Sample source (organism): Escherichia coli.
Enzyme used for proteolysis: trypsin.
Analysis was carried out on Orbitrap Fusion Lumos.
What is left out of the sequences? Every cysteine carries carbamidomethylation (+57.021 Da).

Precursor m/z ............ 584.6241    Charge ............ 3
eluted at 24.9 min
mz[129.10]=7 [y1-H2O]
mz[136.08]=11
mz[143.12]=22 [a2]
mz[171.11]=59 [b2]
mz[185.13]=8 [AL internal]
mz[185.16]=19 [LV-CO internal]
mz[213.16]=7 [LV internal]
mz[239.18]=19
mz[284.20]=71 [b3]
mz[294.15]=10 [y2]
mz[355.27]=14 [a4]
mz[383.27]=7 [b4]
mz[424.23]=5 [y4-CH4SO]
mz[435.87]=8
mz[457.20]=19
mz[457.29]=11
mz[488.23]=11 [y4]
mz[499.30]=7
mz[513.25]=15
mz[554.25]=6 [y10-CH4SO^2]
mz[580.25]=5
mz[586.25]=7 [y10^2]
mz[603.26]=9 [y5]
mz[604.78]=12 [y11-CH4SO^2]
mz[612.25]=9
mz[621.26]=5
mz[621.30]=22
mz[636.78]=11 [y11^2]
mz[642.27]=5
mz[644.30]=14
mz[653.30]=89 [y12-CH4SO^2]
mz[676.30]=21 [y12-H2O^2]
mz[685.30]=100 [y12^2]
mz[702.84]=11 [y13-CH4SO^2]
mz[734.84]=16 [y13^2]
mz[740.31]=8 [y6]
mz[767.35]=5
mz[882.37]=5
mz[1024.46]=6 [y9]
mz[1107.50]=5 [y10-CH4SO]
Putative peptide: VALVPTM[Oxidation]GNLHDGHM[Oxidation]K
Assignment confidence: high, 99%
Runners-up: none close
Modifications: oxidation on M7 and oxidation on M15
Molecular formula: C74H122N22O23S2
Precursor mass error: +0.6 ppm
Explained intensity: 77%
Cleavages seen: 10 of 15
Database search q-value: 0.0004
From protein: Pantothenate synthetase (panC, Q8X930)
Precursor neutral mass: 1750.850 Da
Residues the ladder does not order: V1-A2, G8-L10, G13-H14, M15-K16